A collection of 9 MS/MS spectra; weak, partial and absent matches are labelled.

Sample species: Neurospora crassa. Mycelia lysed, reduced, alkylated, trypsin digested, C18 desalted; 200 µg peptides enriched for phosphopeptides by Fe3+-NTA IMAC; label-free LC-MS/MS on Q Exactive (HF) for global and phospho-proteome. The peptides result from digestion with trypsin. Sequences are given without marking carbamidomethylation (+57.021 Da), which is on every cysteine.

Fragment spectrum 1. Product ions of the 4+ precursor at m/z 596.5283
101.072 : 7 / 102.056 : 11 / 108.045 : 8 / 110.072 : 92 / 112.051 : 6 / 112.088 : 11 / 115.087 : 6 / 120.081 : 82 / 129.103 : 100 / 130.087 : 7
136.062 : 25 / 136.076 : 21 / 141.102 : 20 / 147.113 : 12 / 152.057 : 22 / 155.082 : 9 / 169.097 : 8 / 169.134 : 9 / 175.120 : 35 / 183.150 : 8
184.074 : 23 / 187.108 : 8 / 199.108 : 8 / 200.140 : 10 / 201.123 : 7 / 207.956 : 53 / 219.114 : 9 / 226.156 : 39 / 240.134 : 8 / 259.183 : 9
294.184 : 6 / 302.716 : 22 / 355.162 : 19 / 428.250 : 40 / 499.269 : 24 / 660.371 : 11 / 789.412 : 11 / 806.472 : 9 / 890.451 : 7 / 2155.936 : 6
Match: KAS(ph)DISAHQPGSSFTEEDKLR
Confidence: 25%
Alternatives: KASDIS(ph)AHQPGSSFTEEDKLR (confidence 25%); KASDISAHQPGS(ph)SFTEEDKLR (confidence 20%); KASDISAHQPGSS(ph)FTEEDKLR (confidence 15%); other (confidence 15%)
The doubt is over which residue is modified.
Organism: Neurospora crassa
Peak identities for the leading candidate: 101.07 (imm. Q); 102.06 (imm. E); 110.07 (imm. H); 112.09 (imm. R-NH3); 120.08 (imm. F); 175.12 (y1); 184.07 (b3++); 200.14 (b2); 660.37 (y5); 789.41 (y6); 890.45 (y7)

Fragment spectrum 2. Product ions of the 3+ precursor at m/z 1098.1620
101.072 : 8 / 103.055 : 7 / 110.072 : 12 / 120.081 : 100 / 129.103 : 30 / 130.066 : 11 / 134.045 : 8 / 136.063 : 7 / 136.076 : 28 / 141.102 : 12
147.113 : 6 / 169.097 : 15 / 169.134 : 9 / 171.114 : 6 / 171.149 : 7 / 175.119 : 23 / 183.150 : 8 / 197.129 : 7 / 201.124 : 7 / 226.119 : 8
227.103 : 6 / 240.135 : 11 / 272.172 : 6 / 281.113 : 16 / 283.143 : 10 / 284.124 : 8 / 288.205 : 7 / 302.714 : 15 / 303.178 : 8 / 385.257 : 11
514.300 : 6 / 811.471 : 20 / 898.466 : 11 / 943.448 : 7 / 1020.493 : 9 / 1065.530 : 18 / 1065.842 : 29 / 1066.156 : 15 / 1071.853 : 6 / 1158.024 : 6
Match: GVPDEELFISRPRPSDEDCDS(ph)PTVEPLR
Confidence: 90%
Organism: Neurospora crassa
Peak identities: 120.08 (imm. F); 129.10 (a2); 169.13 (int. VP-CO); 175.12 (y1); 197.13 (int. VP); 201.12 (int. IS); 227.10 (int. EP); 288.21 (y2); 385.26 (y3); 514.30 (y4); 811.47 (y7); 898.47 (b16++); 1020.49 (b18++); 1158.02 (b20++)

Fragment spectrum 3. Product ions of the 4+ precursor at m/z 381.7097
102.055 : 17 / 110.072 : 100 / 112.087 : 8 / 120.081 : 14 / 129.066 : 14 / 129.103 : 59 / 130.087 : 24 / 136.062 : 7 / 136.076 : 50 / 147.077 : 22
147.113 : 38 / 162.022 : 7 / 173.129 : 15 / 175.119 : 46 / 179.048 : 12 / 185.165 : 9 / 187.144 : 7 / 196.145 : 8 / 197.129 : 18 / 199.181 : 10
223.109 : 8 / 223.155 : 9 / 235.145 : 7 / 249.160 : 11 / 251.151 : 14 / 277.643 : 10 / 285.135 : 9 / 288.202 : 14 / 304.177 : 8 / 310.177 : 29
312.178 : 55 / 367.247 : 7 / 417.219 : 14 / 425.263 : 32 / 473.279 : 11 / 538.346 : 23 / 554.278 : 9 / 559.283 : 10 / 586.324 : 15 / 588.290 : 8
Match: HLAEHIVGLHQNR
Confidence: 90%
Organism: Neurospora crassa
Peak identities: 102.06 (imm. E); 110.07 (imm. H); 112.09 (imm. R-NH3); 175.12 (y1); 223.16 (a2); 251.15 (b2); 277.64 (y4++); 304.18 (b3-H2O); 417.22 (y3); 554.28 (y4); 588.29 (b5)

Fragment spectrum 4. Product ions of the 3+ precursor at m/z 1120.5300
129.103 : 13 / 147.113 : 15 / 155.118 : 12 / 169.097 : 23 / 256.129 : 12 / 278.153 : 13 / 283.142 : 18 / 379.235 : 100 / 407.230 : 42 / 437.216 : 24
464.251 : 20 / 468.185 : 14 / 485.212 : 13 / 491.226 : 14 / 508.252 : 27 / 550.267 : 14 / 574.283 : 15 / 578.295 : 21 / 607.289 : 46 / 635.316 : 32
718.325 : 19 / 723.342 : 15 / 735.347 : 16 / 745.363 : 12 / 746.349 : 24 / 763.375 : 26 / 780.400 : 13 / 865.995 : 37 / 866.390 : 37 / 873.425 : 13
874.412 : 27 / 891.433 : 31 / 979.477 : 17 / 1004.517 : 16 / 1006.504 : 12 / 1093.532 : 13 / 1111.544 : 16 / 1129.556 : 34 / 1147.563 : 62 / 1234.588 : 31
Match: (pyro)-QLS(ph)IGNGQQIPGPGQASQTSLSPAIMQGGSQMK
Confidence: 98%
Organism: Neurospora crassa
Peak identities: 129.10 (y1-H2O); 147.11 (y1); 169.10 (int. PA); 256.13 (int. SPA); 278.15 (y2); 283.14 (int. PGQ); 407.23 (b4-H3PO4); 437.22 (int. PGPGQ); 464.25 (b5-H3PO4); 508.25 (int. PGPGQA); 550.27 (y5); 574.28 (y11++); 578.30 (b6-H3PO4); 607.29 (y6); 635.32 (b7-H3PO4); 718.33 (y7-NH3); 735.35 (y7); 763.38 (b8-H3PO4); 866.39 (y8); 891.43 (b9-H3PO4); 979.48 (y9); 1004.52 (b10-H3PO4); 1129.56 (y23++); 1147.56 (y11); 1234.59 (y12)

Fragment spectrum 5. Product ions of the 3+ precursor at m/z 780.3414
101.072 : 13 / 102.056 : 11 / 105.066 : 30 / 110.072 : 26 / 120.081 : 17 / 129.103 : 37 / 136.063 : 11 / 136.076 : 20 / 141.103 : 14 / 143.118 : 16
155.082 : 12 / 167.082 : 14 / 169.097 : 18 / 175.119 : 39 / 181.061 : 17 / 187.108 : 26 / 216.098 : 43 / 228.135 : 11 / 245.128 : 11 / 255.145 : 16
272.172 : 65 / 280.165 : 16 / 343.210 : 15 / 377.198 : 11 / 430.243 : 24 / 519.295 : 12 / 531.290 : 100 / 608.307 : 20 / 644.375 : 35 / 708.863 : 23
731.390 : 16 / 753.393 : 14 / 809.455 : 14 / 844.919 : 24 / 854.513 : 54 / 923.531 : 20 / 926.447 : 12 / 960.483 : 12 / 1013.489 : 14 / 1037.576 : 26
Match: SQSSYGGGTPGSEPAS(ph)PHFRPR
Confidence: 75%
Alternatives: SQSSYGGGTPGS(ph)EPASPHFRPR (confidence 15%); other (confidence 10%)
The doubt is over which residue is modified.
Organism: Neurospora crassa
Peak identities for the leading candidate: 101.07 (imm. Q); 102.06 (imm. E); 110.07 (imm. H); 120.08 (imm. F); 136.08 (imm. Y); 175.12 (y1); 216.10 (b2); 255.15 (y2-NH3); 272.17 (y2); 708.86 (y13-H3PO4++); 809.46 (y6); 844.92 (y17-H3PO4++); 926.45 (y18-H3PO4++); 1013.49 (y20-H3PO4++)

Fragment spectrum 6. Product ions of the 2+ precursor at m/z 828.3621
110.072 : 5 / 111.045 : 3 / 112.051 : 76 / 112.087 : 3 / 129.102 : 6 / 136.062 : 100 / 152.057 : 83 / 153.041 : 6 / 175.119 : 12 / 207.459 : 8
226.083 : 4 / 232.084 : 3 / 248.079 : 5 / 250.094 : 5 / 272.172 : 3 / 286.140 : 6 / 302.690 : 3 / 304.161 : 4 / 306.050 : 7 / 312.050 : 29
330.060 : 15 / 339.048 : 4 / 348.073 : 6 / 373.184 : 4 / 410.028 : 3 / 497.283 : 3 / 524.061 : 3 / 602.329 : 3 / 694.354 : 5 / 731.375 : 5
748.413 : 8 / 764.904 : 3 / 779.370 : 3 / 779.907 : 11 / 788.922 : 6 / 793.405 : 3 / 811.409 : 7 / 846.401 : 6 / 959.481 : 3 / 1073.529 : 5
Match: LGDAQNIDETKS(ph)ER
Confidence: 80%
Alternatives: LGDAQNIDET(ph)KSER (confidence 10%)
The doubt is over which residue is modified.
Organism: Neurospora crassa
Peak identities for the leading candidate: 112.09 (imm. R-NH3); 175.12 (y1); 286.14 (b3); 304.16 (y2); 373.18 (y3-H3PO4); 602.33 (y5-H3PO4); 694.35 (b7-H2O); 731.38 (y6-H3PO4); 779.37 (prec-H3PO4++); 846.40 (y7-H3PO4); 959.48 (y8-H3PO4); 1073.53 (y9-H3PO4)

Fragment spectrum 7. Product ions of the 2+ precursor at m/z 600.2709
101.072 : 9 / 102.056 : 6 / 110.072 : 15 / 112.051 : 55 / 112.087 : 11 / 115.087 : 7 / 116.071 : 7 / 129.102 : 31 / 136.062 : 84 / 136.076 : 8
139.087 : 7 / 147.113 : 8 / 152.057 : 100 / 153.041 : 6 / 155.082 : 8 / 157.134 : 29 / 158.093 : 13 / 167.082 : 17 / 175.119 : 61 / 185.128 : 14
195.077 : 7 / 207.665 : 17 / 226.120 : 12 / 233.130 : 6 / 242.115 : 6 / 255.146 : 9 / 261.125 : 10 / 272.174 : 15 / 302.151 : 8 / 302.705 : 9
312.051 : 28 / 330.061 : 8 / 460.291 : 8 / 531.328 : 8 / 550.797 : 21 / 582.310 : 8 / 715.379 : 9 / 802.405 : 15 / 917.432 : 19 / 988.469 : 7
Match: LADSDS(ph)ATAIR
Confidence: 65%
Alternatives: LADS(ph)DSATAIR (confidence 35%)
The doubt is over which residue is modified.
Organism: Neurospora crassa
Peak identities for the leading candidate: 112.09 (imm. R-NH3); 157.13 (a2); 158.09 (y1-NH3); 175.12 (y1); 185.13 (b2); 460.29 (y4); 531.33 (y5); 715.38 (y7-H3PO4); 802.41 (y8-H3PO4); 917.43 (y9-H3PO4); 988.47 (y10-H3PO4)

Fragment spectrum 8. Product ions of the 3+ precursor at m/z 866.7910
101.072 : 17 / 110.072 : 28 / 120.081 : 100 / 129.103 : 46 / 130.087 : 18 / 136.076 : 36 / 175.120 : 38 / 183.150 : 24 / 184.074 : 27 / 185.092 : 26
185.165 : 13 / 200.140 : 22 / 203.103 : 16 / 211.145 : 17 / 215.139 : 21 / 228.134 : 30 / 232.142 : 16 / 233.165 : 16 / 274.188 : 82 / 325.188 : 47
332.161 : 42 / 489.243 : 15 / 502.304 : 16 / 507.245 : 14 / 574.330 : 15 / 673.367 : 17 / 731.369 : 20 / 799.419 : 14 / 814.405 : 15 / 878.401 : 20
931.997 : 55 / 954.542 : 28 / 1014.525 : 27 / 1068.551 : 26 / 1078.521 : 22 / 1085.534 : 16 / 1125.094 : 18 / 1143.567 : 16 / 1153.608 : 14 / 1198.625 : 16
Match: TTFITGDKRPNLFTGFELAGAEGR
Confidence: 90%
Organism: Neurospora crassa
Peak identities: 120.08 (imm. F); 175.12 (y1); 185.09 (b2-H2O); 203.10 (b2); 232.14 (y2); 325.19 (int. PNL); 332.16 (b3-H2O); 489.24 (y5); 673.37 (y7); 799.42 (y22+++); 932.00 (y17++); 1068.55 (y20++); 1125.09 (y21++); 1198.63 (y22++)

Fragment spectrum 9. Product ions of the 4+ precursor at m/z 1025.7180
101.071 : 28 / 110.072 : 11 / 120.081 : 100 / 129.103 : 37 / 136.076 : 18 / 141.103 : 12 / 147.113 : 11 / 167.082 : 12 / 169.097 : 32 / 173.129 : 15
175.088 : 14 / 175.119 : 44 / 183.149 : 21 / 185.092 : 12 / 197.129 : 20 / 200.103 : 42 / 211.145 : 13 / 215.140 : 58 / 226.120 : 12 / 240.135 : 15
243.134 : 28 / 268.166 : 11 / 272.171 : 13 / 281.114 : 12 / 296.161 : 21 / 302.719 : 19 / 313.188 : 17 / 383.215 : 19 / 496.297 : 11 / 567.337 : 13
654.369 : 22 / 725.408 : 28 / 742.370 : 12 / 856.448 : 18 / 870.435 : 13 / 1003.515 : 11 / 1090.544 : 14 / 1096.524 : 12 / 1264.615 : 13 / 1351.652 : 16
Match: EIAQPTGDKTAAQFSVS(ph)PSTFQS(ph)PISSSSFMASALAHR
Confidence: 30%
Alternatives: EIAQPTGDKTAAQFS(ph)VSPSTFQS(ph)PISSSSFMASALAHR (confidence 5%); EIAQPT(ph)GDKTAAQFSVSPSTFQS(ph)PISSSSFMASALAHR (confidence 5%); EIAQPTGDKT(ph)AAQFSVSPSTFQS(ph)PISSSSFMASALAHR (confidence 5%); other (confidence 55%)
The doubt is over which residue is modified.
Peak identities for the leading candidate: 101.07 (imm. Q); 110.07 (imm. H); 120.08 (imm. F); 167.08 (int. PS-H2O); 175.12 (y1); 183.15 (int. PI-CO); 185.09 (int. PS); 200.10 (int. AQ); 211.15 (int. PI); 215.14 (a2); 226.12 (int. QP); 243.13 (b2); 296.16 (b3-H2O); 313.19 (int. IAQ); 383.22 (y3); 496.30 (y4); 567.34 (y5); 654.37 (y6); 725.41 (y7); 856.45 (y8); 1003.52 (y9); 1090.54 (y10); 1264.62 (y12); 1351.65 (y13)